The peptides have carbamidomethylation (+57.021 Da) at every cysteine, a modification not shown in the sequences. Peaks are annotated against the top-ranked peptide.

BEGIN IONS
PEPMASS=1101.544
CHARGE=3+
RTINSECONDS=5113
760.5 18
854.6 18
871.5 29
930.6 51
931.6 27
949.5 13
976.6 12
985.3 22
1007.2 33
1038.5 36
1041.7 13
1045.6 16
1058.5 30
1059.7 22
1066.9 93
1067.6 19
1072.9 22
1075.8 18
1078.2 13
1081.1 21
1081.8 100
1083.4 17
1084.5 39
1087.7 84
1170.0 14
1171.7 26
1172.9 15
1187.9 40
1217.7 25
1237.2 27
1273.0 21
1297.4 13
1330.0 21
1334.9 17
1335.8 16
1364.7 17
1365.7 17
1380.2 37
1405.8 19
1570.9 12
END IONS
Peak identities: 760.5 y(7)+, 930.6 y(9)+, 1058.5 y(10)+, 1171.7 y(11)+, 1334.9 y(12)+, 1405.8 y(13)+, 1081.8 y(20)++, 854.6 y(24)+++, 1007.2 y(28)+++, 871.5 b(7)+, 1083.4 b(9)+, 949.5 b(17)++, 985.3 b(18)++, 1066.9 b(19)++, 1041.7 y(10)-NH3+, 931.6 y(9)+ iso1, 1059.7 y(10)+ iso1, 1172.9 y(11)+ iso1, 1335.8 y(12)+ iso1
Possible peptides:
- QREEQAEPDGTEVADK[+43.0058]AAYLQGLNSADLLK, 35%
Precursor neutral mass: 3301.610 Da

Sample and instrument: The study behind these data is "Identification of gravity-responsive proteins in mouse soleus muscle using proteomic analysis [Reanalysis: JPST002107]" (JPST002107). The analysed material came from Mus musculus. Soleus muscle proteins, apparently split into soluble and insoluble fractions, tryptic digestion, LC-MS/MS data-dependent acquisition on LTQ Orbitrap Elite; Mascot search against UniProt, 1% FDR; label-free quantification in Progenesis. Recorded for this sample: strain: C57BL/6J; material: soleus muscle; treatment: hindlimb unloading. The digest was prepared with trypsin. The spectra were recorded on LTQ Orbitrap Elite. MS2 resolution: low (0.5 m/z tolerance).